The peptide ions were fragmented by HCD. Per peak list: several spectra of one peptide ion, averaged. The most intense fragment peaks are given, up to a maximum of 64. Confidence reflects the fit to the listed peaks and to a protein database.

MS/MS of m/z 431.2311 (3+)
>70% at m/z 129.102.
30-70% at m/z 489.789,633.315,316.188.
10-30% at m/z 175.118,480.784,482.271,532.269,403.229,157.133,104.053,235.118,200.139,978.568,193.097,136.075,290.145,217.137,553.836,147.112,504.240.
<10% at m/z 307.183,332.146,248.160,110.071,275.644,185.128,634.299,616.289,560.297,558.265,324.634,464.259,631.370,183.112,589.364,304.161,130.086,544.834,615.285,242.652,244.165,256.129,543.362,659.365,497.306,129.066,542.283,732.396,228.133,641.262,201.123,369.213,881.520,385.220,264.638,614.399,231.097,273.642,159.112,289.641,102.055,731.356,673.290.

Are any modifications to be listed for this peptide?
None to report.

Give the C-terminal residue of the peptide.
Arginine, R.

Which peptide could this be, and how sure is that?
RKGMSVTEVER 0.99

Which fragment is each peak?
102.055	immonium E
104.053	immonium M
175.118	y1
228.133	b4-H2O++
304.161	y2
385.220	y3-H2O
403.229	y3
504.240	y9++
532.269	y4
542.283	b5-H2O
560.297	b5
616.289	y5-NH3
631.370	a6
633.315	y5
659.365	b6
732.396	y6

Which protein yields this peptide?
Methionine synthase (metH, P13009), residues 1206 to 1216.

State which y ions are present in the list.
y1, y2, y3, y4, y5, y6 and y9.

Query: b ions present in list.
b5 and b6.

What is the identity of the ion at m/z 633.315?
The m/z 633.315 peak is y5, meaning the last 5 residues (TEVER), charge 1+.